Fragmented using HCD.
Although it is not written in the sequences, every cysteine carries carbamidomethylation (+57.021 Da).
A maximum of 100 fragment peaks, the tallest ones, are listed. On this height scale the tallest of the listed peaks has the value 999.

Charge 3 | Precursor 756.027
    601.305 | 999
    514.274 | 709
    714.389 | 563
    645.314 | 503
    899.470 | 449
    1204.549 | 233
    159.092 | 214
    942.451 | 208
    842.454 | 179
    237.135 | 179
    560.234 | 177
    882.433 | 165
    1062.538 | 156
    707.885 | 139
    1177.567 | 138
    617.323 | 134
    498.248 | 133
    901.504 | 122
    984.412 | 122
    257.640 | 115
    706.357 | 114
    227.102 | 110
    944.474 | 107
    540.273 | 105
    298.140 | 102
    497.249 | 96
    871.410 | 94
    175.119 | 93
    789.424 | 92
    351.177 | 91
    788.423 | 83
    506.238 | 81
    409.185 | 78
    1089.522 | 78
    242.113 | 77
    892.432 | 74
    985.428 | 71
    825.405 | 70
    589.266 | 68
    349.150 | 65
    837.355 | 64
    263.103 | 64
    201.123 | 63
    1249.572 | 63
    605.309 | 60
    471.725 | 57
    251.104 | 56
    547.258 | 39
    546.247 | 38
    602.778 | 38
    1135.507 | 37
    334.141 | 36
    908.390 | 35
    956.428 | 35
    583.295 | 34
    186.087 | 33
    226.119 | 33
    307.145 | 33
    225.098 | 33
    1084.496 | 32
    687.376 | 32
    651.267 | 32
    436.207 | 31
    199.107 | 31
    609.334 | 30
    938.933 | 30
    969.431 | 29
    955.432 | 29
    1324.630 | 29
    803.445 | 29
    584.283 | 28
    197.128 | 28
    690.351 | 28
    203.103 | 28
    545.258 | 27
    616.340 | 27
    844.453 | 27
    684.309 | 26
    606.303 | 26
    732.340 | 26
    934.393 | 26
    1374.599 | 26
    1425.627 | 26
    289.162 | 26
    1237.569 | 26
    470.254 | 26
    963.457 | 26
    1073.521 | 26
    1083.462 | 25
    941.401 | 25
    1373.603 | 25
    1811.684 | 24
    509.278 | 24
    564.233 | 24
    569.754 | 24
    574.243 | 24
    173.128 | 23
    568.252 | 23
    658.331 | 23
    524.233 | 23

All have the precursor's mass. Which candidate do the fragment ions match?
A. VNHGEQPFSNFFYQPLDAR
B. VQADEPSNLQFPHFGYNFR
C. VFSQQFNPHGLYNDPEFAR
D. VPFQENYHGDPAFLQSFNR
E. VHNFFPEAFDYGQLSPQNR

VHNFFPEAFDYGQLSPQNR (E). b and y ion matches: 2 for A, 2 for B, 2 for C, 4 for D and 24 for E.

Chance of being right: 99%
Labelled peaks:
  173.128 int. LS-CO
  175.119 y1
  186.087 int. GQ
  199.107 int. PE-CO
  201.123 int. LS
  226.119 int. PQ
  227.102 int. PE
  237.135 b2
  257.640 y4++
  263.103 int. FD
  289.162 y2
  298.140 int. PEA
  334.141 int. AFD
  349.150 int. YGQ
  351.177 b3
  409.185 int. NFF
  436.207 b7++
  470.254 a4
  471.725 b8++
  497.249 y4-NH3
  498.248 b4
  506.238 int. NFFP
  514.274 y4
  545.258 b9++
  546.247 int. HNFF
  560.234 int. PEAFD
  583.295 y5-H2O
  584.283 y5-NH3
  601.305 y5
  602.778 b10++
  617.323 a5
  645.314 b5
  684.309 b11++
  714.389 y6
  842.454 y7
  871.410 b7
  882.433 y8-NH3
  899.470 y8
  942.451 b8
  1062.538 y9
  1089.522 b9
  1177.567 y10
  1204.549 b10
  1324.630 y11